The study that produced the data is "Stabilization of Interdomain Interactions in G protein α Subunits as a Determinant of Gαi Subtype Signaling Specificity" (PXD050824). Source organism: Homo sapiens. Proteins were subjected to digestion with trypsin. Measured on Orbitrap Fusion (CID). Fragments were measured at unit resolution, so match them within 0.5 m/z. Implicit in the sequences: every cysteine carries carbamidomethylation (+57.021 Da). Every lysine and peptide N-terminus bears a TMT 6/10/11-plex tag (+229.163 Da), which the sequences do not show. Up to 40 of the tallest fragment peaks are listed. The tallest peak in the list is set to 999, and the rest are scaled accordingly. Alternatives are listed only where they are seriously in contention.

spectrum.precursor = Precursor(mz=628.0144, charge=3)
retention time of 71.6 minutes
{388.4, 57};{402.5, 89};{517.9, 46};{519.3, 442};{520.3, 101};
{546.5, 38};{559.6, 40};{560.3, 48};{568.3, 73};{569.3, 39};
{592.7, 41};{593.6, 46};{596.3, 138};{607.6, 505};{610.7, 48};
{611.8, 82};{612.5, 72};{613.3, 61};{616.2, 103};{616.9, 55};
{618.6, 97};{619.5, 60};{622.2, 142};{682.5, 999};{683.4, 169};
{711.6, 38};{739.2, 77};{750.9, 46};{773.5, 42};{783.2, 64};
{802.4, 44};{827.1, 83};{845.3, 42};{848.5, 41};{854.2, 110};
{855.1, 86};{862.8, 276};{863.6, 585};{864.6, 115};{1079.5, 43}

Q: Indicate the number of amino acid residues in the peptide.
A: 14 amino acid residues.

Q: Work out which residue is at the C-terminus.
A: Arginine (R)

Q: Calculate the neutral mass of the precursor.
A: 1881.021 Da. Working: subtract the proton mass 1.00728 from the m/z, then multiply by 3.

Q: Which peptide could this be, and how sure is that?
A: SKESGSTLDLSGSR, almost certain, 99%

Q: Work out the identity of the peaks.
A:
519.3: y5
848.5: y8
1079.5: y11
402.5: b3++
517.9: b6++
568.3: b7++
682.5: b9++
739.2: b10++
773.5: b11-H2O++
616.2: b8-H2O++ or y6-H2O
622.2: parent-H2O+++
520.3: y5 isotope

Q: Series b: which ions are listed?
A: b3, b6, b7, b9 and b10.

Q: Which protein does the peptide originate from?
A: MYND-type zinc finger-containing chromatin reader ZMYND8 (ZMYND8, Q9ULU4), residues 1114 to 1127.